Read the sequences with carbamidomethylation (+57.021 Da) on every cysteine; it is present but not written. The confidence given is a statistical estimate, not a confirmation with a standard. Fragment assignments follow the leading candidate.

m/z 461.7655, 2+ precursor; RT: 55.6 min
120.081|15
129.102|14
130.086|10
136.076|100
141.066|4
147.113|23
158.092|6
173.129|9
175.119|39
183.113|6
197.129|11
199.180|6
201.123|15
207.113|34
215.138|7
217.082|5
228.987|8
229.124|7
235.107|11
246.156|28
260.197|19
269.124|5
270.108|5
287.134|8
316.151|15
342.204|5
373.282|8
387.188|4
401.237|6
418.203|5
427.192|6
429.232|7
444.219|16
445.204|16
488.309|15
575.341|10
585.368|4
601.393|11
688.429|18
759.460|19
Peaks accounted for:
y1	147.11
y2	260.20
y3	373.28
y4	488.31
y5	575.34
y6	688.43
y7	759.46
b2	235.11
y1-H2O	129.10
y1-NH3	130.09
a2	207.11
int LS-CO	173.13
int LS-H2O	183.11
int LS	201.12
int LSD	316.15
int DIL	342.20
int ALSD	387.19
int LSDI	429.23
immonium Y	136.08
First choice: YALSDILK, probability 99%
Chemical formula: C43H71N9O13
Intensity explained: 61%
Cleavages seen: 7 of 7
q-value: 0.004
Observed mass: 921.516 Da

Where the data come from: Conditions of this sample: organism: Metallosphaera javensis and Candidatus Micrarchaeota ARM-1; material: whole cells; treatment: co-culture with symbiont ARM-1. Protease used: trypsin. Note that the data were acquired on Orbitrap Exploris 480 with HCD fragmentation.